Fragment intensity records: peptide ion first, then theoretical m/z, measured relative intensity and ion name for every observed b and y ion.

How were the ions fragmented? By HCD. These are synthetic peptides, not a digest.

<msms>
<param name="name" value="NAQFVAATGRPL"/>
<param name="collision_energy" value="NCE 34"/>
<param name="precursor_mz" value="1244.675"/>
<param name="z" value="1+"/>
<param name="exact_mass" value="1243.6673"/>
<mass_to_charge>186.087 229.155 314.146 385.256 442.277 461.214 543.325 560.283 631.320 702.357 784.468 803.405 931.536 1016.527 1113.580</mass_to_charge>
<i>66 343 872 136 163 819 121 415 314 134 80 104 71 999 120</i>
<label>"b2" "y2" "b3" "y3" "y4" "b4" "y5" "b5" "b6" "b7" "y8" "b8" "y9" "b10" "b11"</label>
</msms>

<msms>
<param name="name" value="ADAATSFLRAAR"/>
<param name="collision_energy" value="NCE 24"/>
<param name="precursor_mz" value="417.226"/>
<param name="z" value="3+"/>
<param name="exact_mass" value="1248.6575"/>
<mass_to_charge>175.119 187.071 258.108 293.693 317.193 329.146 367.227 410.743 461.267 496.785 532.304 589.817 1004.516</mass_to_charge>
<i>16 158 69 2 5 8 12 71 459 431 999 363 2</i>
<label>"y1" "b2" "b3" "y5^2+" "y3" "b4" "y6^2+" "y7^2+" "y8^2+" "y9^2+" "y10^2+" "y11^2+" "b10"</label>
</msms>

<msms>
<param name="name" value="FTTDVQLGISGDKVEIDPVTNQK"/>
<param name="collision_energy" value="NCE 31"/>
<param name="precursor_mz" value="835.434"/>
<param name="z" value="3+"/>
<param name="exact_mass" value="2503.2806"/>
<mass_to_charge>147.113 249.123 275.171 343.695 389.214 465.198 490.262 564.266 589.330 635.854 686.383 721.878 765.394 801.410 805.409 821.936 850.447 862.430 906.989 914.494 958.486 971.018 1020.552 1043.537 1078.066 1128.589 1142.605 1179.113 1179.595 1385.727 1442.749 1529.781 1699.886</mass_to_charge>
<i>57 328 78 32 192 178 313 61 32 30 999 24 112 219 31 50 300 38 194 100 37 122 103 185 67 205 98 37 98 24 33 82 29</i>
<label>"y1" "b2" "y2" "y6^2+" "y3" "b4" "y4" "b5" "y5" "y11^2+" "y6" "y13^2+" "y14^2+" "y7" "b7" "y15^2+" "y16^2+" "b8" "y17^2+" "y8" "b18^2+" "y18^2+" "y19^2+" "y9" "y20^2+" "y21^2+" "y10" "y22^2+" "b22^2+" "y12" "y13" "y14" "y16"</label>
</msms>

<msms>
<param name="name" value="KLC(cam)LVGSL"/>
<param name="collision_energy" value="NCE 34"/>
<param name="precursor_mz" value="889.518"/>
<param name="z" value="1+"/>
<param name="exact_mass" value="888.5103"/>
<mass_to_charge>132.102 219.134 242.186 276.155 375.224 402.217 488.308 515.301 614.369 648.339 671.391 758.423</mass_to_charge>
<i>24 79 155 61 120 580 53 701 999 99 206 215</i>
<label>"y1" "y2" "b2" "y3" "y4" "b3" "y5" "b4" "b5" "y6" "b6" "b7"</label>
</msms>

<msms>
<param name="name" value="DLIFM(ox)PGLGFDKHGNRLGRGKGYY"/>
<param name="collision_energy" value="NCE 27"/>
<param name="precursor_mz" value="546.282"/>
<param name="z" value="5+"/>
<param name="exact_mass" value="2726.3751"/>
<mass_to_charge>182.081 229.118 342.202 502.608 540.950 608.980 643.333 646.675 665.682 689.360 698.033 747.044 753.408 796.067 810.921</mass_to_charge>
<i>404 238 72 43 63 147 39 91 110 46 999 126 52 52 37</i>
<label>"y1" "b2" "b3" "y13^3+" "y14^3+" "y16^3+" "b17^3+" "y17^3+" "y18^3+" "y12^2+" "y19^3+" "y20^3+" "y13^2+" "y21^3+" "y14^2+"</label>
</msms>

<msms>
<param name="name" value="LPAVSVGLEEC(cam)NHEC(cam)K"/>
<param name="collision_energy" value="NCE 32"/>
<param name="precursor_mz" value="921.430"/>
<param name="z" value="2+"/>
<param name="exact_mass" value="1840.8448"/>
<mass_to_charge>211.144 282.181 307.143 381.250 468.282 573.245 638.258 687.288 847.319 864.888 976.361 1105.404 1218.488 1275.509 1374.578 1461.610 1560.678 1631.715</mass_to_charge>
<i>451 672 182 263 136 197 70 155 196 266 236 260 179 999 273 614 159 164</i>
<label>"b2" "b3" "y2" "b4" "b5" "y4" "y10^2+" "y5" "y6" "y15^2+" "y7" "y8" "y9" "y10" "y11" "y12" "y13" "y14"</label>
</msms>

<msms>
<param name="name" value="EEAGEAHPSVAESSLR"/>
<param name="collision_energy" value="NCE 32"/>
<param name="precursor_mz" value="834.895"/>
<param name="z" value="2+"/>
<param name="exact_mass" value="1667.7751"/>
<mass_to_charge>175.119 259.092 288.203 330.130 375.235 387.151 462.267 473.254 516.194 541.783 577.302 587.231 591.310 641.823 662.347 670.334 705.852 724.290 761.415 770.374 821.342 848.447 945.500 1007.443 1078.480 1082.559 1153.596 1207.523 1282.639 1339.660 1410.697</mass_to_charge>
<i>40 30 6 18 6 22 63 34 22 77 22 38 17 6 63 40 90 151 30 22 9 53 999 10 8 145 83 13 13 21 21</i>
<label>"y1" "b2" "y2" "b3" "y3" "b4" "y4" "y9^2+" "b5" "y10^2+" "y11^2+" "b6" "y5" "y12^2+" "y6" "y13^2+" "y14^2+" "b7" "y7" "y15^2+" "b8" "y8" "y9" "b10" "b11" "y10" "y11" "b12" "y12" "y13" "y14"</label>
</msms>